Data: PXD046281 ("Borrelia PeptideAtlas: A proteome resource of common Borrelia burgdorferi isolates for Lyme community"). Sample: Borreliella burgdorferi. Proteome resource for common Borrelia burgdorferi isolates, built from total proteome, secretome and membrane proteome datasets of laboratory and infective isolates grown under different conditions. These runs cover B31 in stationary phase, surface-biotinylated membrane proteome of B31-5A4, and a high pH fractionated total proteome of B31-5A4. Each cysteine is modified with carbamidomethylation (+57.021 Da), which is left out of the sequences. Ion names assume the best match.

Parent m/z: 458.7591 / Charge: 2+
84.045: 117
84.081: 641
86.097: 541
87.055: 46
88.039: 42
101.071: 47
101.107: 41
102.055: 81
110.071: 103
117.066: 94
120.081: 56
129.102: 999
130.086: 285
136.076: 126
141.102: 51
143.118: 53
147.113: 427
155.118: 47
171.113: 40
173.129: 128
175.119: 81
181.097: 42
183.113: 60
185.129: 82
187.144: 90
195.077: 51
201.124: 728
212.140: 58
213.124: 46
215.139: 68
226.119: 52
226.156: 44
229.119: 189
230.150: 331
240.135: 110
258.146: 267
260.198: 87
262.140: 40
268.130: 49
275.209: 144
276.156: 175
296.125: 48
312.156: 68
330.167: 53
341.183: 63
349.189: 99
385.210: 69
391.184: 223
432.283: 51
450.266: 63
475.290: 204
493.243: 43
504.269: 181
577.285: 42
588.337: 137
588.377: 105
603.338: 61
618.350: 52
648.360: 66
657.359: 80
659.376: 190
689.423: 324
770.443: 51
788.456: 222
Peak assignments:
  147.113 y1
  276.156 y2
  391.184 y3
  504.269 y4
  129.102 y1-H2O
  130.086 y1-NH3
  258.146 y2-H2O
  657.359 y6-NH3
  226.119 b2-NH3
  101.107 a1
  84.045 E-H2O immonium
  84.081 K-NH3 immonium
  86.097 L/I immonium
  87.055 N immonium
  102.055 E immonium
Candidate: KNVALN[Deamidated]EK
Conf.: 98%
Share of listed intensity explained: 45%; Bond coverage: 4 of 7; Precursor neutral mass: 915.504 Da; Residues whose order the peaks leave open: K1-A4